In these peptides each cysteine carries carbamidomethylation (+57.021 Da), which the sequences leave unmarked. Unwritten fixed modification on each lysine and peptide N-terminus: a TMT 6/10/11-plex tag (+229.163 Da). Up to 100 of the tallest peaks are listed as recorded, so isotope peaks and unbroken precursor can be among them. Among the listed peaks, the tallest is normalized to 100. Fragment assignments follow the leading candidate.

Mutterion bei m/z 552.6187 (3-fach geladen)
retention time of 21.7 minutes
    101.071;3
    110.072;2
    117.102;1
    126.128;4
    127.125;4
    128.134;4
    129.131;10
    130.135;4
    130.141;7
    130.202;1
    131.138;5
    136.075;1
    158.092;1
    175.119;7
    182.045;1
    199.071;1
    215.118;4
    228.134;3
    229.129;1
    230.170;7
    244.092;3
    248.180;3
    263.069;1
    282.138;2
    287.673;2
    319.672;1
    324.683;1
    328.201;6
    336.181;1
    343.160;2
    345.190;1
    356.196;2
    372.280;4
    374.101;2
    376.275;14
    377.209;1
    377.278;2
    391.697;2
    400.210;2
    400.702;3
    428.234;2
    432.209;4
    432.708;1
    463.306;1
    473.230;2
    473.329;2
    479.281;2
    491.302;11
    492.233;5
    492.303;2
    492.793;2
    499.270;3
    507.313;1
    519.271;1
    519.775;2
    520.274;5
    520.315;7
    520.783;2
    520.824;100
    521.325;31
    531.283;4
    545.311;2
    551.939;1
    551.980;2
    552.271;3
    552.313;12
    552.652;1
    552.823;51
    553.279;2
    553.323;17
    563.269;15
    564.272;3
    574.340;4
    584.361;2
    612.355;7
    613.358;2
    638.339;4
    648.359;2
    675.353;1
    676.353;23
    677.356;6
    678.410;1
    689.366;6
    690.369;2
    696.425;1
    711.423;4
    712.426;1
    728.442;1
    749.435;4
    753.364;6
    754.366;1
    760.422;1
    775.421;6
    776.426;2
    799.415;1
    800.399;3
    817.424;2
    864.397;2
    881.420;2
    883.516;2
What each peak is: 376.275 (y1+), 491.302 (y2+), 638.339 (y3+), 319.672 (y3++), 753.364 (y4+), 881.420 (y5+), 377.209 (b1+), 492.233 (b2+), 563.269 (b3+), 676.353 (b4+), 775.421 (b5+), 574.340 (y3-CH4SO+), 287.673 (y3-CH4SO++), 689.366 (y4-CH4SO+), 817.424 (y5-CH4SO+), 864.397 (y5-NH3+), 432.209 (y5-H2O++), 428.234 (b2-CH4SO+), 499.270 (b3-CH4SO+), 612.355 (b4-CH4SO+), 711.423 (b5-CH4SO+), 648.359 (a4+), 531.283 (p-CH4SO+++), 343.160 (internal VQD), 101.071 (immonium Q), 230.170 (intact tag), 126.128 (reporter), 127.125 (reporter), 128.134 (reporter), 129.131 (reporter), 130.135 (reporter), 130.141 (reporter), 131.138 (reporter), 377.278 (y1+ 13C), 432.708 (y5-H2O++ 13C), 492.303 (y2+ 13C), 564.272 (b3+ 13C), 613.358 (b4-CH4SO+ 13C), 677.356 (b4+ 13C), 690.369 (y4-CH4SO+ 13C), 712.426 (b5-CH4SO+ 13C), 754.366 (y4+ 13C), 776.426 (b5+ 13C)
Best candidate: M(ox)DAIVQDM(ox)DK (99%)
PTMs: oxidation on M1 and oxidation on M8; Elemental formula: C63[13C]8H120N14[15N]2O24S2; Monoisotopic mass: 1654.8312 Da; Error: +1.9 ppm; Intensity explained: 39%; Neutral mass: 1654.834 Da

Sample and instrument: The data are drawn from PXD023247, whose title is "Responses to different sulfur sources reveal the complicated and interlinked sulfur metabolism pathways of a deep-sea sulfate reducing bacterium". The sample material stems from Oceanidesulfovibrio marinus. Conditions of this sample: run type: fraction series; strain: CS1; material: cells. Digestion protease: trypsin. MS/MS on Q Exactive Plus, fragmentation by HCD.